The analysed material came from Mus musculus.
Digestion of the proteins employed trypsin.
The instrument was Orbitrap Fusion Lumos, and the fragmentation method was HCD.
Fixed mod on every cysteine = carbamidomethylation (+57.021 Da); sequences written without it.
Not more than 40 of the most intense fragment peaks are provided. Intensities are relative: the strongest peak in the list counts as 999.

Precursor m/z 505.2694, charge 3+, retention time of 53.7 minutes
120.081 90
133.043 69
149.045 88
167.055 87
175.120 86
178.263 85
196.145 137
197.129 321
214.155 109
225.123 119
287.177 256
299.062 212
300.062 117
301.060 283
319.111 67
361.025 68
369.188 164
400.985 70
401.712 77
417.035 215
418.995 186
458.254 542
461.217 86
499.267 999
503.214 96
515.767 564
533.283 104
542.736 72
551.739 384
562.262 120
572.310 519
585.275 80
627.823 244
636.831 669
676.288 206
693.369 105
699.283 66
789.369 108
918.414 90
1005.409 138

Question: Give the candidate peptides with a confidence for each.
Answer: {"QLELDLNDERLR": "almost certain, 99%"}

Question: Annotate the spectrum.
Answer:
175.120 → y1
214.155 → a2
225.123 → b2-NH3
287.177 → y4^2+
401.712 → y6^2+
458.254 → y7^2+
499.267 → parent-H2O^3+
515.767 → y8^2+
572.310 → y9^2+
627.823 → y10-H2O^2+
636.831 → y10^2+
693.369 → y11^2+

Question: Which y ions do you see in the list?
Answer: y1, y4, y6, y7, y8, y9, y10 and y11.